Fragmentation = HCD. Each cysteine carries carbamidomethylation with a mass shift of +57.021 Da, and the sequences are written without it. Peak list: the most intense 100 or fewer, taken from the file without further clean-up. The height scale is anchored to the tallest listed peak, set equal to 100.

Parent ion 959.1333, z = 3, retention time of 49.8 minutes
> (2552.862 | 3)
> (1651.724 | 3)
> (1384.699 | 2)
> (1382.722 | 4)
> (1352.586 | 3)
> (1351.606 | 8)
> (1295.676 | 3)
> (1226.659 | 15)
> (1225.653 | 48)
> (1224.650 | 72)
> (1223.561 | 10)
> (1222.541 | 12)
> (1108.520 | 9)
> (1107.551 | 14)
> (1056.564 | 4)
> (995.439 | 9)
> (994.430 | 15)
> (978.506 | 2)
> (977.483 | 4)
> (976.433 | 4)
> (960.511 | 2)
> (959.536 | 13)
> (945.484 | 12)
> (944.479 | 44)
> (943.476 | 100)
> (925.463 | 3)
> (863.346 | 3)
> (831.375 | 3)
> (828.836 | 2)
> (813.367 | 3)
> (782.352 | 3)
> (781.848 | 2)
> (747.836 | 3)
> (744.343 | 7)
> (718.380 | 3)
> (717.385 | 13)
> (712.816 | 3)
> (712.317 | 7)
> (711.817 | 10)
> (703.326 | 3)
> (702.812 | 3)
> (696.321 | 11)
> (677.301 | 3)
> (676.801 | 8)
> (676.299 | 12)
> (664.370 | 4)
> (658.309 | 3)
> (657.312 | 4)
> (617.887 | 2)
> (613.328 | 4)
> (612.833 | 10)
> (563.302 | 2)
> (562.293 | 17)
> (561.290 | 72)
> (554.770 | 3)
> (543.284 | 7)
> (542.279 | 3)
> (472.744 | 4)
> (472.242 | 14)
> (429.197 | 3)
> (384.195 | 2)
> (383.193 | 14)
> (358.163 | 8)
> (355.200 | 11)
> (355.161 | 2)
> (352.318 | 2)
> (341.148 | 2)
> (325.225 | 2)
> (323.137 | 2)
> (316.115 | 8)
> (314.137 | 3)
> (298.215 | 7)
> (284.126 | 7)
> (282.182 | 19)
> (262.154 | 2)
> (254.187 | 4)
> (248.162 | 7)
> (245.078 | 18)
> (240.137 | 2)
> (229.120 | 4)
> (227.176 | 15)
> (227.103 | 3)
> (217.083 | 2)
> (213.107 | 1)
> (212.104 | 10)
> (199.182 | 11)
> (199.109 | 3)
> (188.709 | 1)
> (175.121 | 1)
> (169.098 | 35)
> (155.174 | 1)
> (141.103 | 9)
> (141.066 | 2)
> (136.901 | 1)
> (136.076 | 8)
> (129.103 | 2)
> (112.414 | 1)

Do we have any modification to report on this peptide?
Negative.

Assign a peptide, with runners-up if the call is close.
{"LLADEDSSYLDEAASAPAIPEGVPTDTK": "firm"}

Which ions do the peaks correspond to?
248.162 y2 | 561.290 y5 | 717.385 y7 | 943.476 y9 | 472.242 y9²⁺ | 1056.564 y10 | 1224.650 y12 | 612.833 y12²⁺ | 1295.676 y13 | 1382.722 y14 | 227.176 b2 | 298.215 b3 | 542.279 b5 | 657.312 b6 | 744.343 b7 | 831.375 b8 | 994.430 b9 | 1222.541 b11 | 1351.606 b12 | 1651.724 b16 | 129.103 y1-H2O | 543.284 y5-H2O | 925.463 y9-H2O | 1223.561 y24-NH3²⁺ | 813.367 b8-H2O | 976.433 b9-H2O | 199.182 a2 | 141.103 int(AP-CO) | 169.098 int(AP) | 199.109 int(PT) | 217.083 int(TD) | 227.103 int(PE) | 229.120 int(LD) | 240.137 int(APA) | 245.078 int(DE) | 282.182 int(PAI) | 284.126 int(PEG) | 314.137 int(PTD) | 316.115 int(ADE) | 355.200 int(GVPT) | 358.163 int(LDE) | 383.193 int(PEGV) | 429.197 int(LADE) | 136.076 immonium Y | 384.195 int(PEGV) M+1 | 472.744 y9²⁺ M+1 | 562.293 y5 M+1 | 563.302 y5 M+2 | 944.479 y9 M+1 | 945.484 y9 M+2 | 995.439 b9 M+1 | 1225.653 y12 M+1 | 1226.659 y12 M+2

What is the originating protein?
Charged multivesicular body protein 5 (CHMP5, Q9NZZ3), residues 174 to 201.

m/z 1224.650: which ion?
m/z 1224.650, ion y12, the last 12 residues (PAIPEGVPTDTK), charge 1+.

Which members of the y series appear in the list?
y2, y5, y7, y9, y10, y12, y13 and y14.